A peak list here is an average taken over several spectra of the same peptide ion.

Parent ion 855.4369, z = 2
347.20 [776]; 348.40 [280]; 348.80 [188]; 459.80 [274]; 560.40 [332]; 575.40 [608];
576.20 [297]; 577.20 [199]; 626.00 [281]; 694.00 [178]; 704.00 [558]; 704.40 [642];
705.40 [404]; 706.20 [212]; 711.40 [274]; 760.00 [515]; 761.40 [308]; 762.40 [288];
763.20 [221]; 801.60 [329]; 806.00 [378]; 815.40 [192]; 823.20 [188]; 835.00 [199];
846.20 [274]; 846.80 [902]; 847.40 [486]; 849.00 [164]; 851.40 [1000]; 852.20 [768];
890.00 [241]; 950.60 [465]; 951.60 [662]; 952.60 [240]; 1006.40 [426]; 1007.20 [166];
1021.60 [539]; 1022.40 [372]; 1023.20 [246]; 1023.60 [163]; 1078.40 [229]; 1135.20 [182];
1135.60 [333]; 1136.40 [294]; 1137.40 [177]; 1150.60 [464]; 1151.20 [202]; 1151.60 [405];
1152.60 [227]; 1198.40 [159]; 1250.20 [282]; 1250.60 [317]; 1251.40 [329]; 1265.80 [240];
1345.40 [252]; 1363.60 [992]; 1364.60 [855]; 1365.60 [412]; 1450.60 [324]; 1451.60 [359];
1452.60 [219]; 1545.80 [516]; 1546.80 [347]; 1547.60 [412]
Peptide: ADM[Oxidation]IIEAVFEDLSIK
Match probability: 99%
Mods: oxidation on M3
Theoretical neutral mass: 1708.8593 Da
Backbone bonds with an ion: 9 of 14
Residues whose order the peaks leave open: A1-I5, I14-K15
Fragment ions: 347.20: y3, 575.40: y5, 704.40: y6, 851.40: y7, 950.60: y8, 1021.60: y9, 1150.60: y10, 560.40: b5, 1006.40: b9, 1135.60: b10, 1250.60: b11, 1363.60: b12, 1450.60: b13, 846.80: precursor-H2O^2, 1022.40: y9 M+1, 1136.40: b10 M+1, 1364.60: b12 M+1, 1451.60: b13 M+1

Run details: The specimen is from Danio rerio. For these spectra the fragmentation method was CID. Fragment m/z values are accurate only to about 0.5.